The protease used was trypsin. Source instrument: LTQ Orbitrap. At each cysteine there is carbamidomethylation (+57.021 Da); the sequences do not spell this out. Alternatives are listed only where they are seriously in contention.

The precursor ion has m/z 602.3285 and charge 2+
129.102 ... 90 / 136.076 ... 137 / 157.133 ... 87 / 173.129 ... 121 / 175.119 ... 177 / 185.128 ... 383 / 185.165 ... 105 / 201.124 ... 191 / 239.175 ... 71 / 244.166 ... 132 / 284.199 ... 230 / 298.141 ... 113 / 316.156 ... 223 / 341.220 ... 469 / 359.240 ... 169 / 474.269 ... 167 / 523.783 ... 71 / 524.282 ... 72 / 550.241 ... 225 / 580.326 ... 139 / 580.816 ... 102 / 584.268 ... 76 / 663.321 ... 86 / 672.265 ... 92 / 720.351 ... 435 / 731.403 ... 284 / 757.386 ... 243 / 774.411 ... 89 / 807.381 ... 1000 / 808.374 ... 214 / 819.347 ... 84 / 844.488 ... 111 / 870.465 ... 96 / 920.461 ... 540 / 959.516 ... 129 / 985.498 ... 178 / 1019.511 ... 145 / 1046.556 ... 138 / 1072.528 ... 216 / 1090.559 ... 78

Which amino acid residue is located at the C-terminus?
Arginine [R].

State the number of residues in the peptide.
The peptide is 12 residues long.

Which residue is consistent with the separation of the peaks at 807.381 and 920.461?
Between the peaks lies a gap of 113.080, matching leucine or isoleucine (L/I), for which the residue mass is 113.084.

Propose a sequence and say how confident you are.
LAVISGIGCTGR
Match confidence: 99%

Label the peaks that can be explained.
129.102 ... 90 unassigned / 136.076 ... 137 unassigned / 157.133 ... 87 a2 / 173.129 ... 121 IS-CO internal / 175.119 ... 177 y1 / 185.128 ... 383 b2 / 185.165 ... 105 unassigned / 201.124 ... 191 IS internal / 239.175 ... 71 unassigned / 244.166 ... 132 unassigned / 284.199 ... 230 b3 / 298.141 ... 113 unassigned / 316.156 ... 223 y3-NH3 / 341.220 ... 469 unassigned / 359.240 ... 169 unassigned / 474.269 ... 167 unassigned / 523.783 ... 71 unassigned / 524.282 ... 72 unassigned / 550.241 ... 225 y5 / 580.326 ... 139 unassigned / 580.816 ... 102 unassigned / 584.268 ... 76 unassigned / 663.321 ... 86 y6 / 672.265 ... 92 unassigned / 720.351 ... 435 y7 / 731.403 ... 284 unassigned / 757.386 ... 243 unassigned / 774.411 ... 89 unassigned / 807.381 ... 1000 y8 / 808.374 ... 214 unassigned / 819.347 ... 84 unassigned / 844.488 ... 111 unassigned / 870.465 ... 96 unassigned / 920.461 ... 540 y9 / 959.516 ... 129 unassigned / 985.498 ... 178 unassigned / 1019.511 ... 145 y10 / 1046.556 ... 138 unassigned / 1072.528 ... 216 unassigned / 1090.559 ... 78 y11

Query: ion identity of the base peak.
That peak, m/z 807.381, is y8: the last 8 residues (SGIGCTGR), charge 1+.

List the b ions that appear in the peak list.
b2 and b3.